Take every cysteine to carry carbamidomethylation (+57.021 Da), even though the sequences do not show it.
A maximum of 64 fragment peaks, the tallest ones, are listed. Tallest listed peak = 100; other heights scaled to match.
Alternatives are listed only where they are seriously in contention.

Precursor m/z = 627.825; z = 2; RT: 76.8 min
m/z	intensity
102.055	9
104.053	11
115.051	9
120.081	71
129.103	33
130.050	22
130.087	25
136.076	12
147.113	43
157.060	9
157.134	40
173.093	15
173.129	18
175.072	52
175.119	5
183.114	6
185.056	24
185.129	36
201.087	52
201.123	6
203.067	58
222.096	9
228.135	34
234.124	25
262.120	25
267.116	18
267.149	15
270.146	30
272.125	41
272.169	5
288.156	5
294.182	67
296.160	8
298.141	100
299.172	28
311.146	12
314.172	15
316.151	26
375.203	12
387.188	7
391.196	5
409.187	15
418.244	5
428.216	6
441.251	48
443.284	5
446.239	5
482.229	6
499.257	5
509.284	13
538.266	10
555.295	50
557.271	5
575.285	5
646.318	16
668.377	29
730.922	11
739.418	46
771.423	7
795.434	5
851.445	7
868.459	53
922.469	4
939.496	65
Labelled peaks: 147.113 is y1, 294.182 is y2, 441.251 is y3, 555.295 is y4, 668.377 is y5, 739.418 is y6, 868.459 is y7, 939.496 is y8, 203.067 is b2, 316.151 is b3, 387.188 is b4, 129.103 is y1-H2O, 130.087 is y1-NH3, 538.266 is y4-NH3, 922.469 is y8-NH3, 185.056 is b2-H2O, 298.141 is b3-H2O, 175.072 is a2, 288.156 is a3, 157.134 is int(LA-CO), 173.093 is int(AE-CO), 173.129 is int(SL-CO), 183.114 is int(SL-H2O), 185.129 is int(LA), 201.087 is int(AE), 201.123 is int(SL), 228.135 is int(LN), 234.124 is int(NF-CO), 262.120 is int(NF), 272.125 is int(AEA), 296.160 is int(LAE-H2O), 299.172 is int(ALN), 314.172 is int(LAE), 375.203 is int(LNF), 409.187 is int(NFF), 428.216 is int(EALN), 446.239 is int(ALNF), 102.055 is imm(E), 120.081 is imm(F)
Likeliest peptide: DSLAEALNFFK
P(correct): 0.99
Lower-ranked matches: n/a
Molecular formula: C58H87N13O18
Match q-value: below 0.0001
From protein: Anti-sigma factor antagonist (FUT82_16485, A0A0B7GXP1)
Position in protein: 119-129
Precursor neutral mass: 1253.635 Da

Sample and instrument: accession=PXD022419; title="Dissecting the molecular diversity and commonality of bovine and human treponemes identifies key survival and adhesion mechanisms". Sample conditions: material: cell pellet. Proteolysis was carried out with trypsin. The measurements were made on Q Exactive.